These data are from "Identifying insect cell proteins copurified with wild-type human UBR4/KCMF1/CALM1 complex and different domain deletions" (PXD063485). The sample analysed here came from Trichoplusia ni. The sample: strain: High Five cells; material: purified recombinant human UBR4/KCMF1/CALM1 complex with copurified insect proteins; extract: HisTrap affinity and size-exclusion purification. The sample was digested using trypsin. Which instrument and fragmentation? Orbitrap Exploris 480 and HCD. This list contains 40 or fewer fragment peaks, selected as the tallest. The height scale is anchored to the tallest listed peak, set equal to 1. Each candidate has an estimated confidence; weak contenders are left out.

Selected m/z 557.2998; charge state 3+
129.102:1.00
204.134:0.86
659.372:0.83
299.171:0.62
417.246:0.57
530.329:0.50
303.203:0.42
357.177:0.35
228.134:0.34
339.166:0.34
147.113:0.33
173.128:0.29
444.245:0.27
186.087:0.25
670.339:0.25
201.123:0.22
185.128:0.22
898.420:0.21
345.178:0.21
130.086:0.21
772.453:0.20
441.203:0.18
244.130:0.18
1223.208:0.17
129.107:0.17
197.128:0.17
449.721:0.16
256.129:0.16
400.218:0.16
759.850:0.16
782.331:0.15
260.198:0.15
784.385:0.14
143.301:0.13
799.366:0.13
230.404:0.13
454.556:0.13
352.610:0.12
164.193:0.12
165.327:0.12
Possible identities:
#1 VTKDPENNLEINVGK (fairly high)
Chemical formula: C71H120N20O26
Calculated monoisotopic mass: 1668.8683 Da
Peak annotations: 147.113 is y1, 204.134 is y2, 303.203 is y3, 417.246 is y4, 530.329 is y5, 659.372 is y6, 772.453 is y7, 201.123 is b2, 444.245 is b4, 670.339 is b6, 784.385 is b7, 898.420 is b8, 449.721 is b8++, 129.102 is y1-H2O, 130.086 is y1-NH3, 400.218 is y4-NH3, 441.203 is b8-NH3++, 173.128 is a2, 228.134 is int(NL), 244.130 is int(KD), 339.166 is int(NLE-H2O), 345.178 is int(TKD), 357.177 is int(NLE)